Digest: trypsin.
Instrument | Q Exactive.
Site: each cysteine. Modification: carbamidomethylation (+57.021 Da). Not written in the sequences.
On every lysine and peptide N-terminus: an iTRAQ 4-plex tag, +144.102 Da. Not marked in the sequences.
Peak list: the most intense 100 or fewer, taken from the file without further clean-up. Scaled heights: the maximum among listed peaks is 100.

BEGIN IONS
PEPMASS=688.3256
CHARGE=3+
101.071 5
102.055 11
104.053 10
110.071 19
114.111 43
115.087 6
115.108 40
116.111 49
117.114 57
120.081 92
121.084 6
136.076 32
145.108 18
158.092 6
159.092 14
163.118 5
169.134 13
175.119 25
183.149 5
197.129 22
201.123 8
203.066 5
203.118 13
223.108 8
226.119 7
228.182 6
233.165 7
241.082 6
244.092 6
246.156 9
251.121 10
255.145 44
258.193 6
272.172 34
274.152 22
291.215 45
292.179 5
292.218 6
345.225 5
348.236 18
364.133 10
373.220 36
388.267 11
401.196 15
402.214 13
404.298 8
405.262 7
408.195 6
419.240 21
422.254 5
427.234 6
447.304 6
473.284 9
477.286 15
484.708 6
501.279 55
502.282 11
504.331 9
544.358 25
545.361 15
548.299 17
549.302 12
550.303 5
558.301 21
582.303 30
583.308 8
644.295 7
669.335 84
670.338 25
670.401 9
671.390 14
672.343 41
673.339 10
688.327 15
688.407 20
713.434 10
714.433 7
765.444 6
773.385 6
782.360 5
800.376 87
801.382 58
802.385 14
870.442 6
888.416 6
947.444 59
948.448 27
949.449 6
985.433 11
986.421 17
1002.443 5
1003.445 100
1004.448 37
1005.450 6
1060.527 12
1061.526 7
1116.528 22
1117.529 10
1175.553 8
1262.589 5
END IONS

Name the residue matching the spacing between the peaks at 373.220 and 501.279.
Difference 128.059, in line with glutamine (Q) (residue mass 128.059).

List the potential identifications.
1. EVQGNESDLFMSYFPR: 0.99

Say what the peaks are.
Imm-Q: 101.071
Imm-E: 102.055
Imm-M: 104.053
tag reporter: 114.111
tag reporter: 115.108
tag reporter: 116.111
tag reporter: 117.114
Imm-F: 120.081
Imm-F M+1: 121.084
Imm-Y: 136.076
cleaved tag: 145.108
y1-NH3: 158.092
y1: 175.119
internal SD: 203.066
internal NE: 244.092
a1: 246.156
y2-NH3: 255.145
y2: 272.172
b1: 274.152
a2: 345.225
b2: 373.220
y3-NH3: 402.214
internal YFP: 408.195
y3: 419.240
a3: 473.284
b3: 501.279
b3 M+1: 502.282
b4: 558.301
y4: 582.303
y4 M+1: 583.308
y5: 669.335
y5 M+1: 670.338
b5: 672.343
prec+++: 688.327
y6-H2O: 782.360
y6: 800.376
y6 M+1: 801.382
y6 M+2: 802.385
b7: 888.416
y7: 947.444
y7 M+1: 948.448
y7 M+2: 949.449
b8-H2O: 985.433
b8-NH3: 986.421
b8: 1003.445
b8 M+1: 1004.448
b8 M+2: 1005.450
y8: 1060.527
y8 M+1: 1061.526
b9: 1116.528
b9 M+1: 1117.529
y9: 1175.553
y10: 1262.589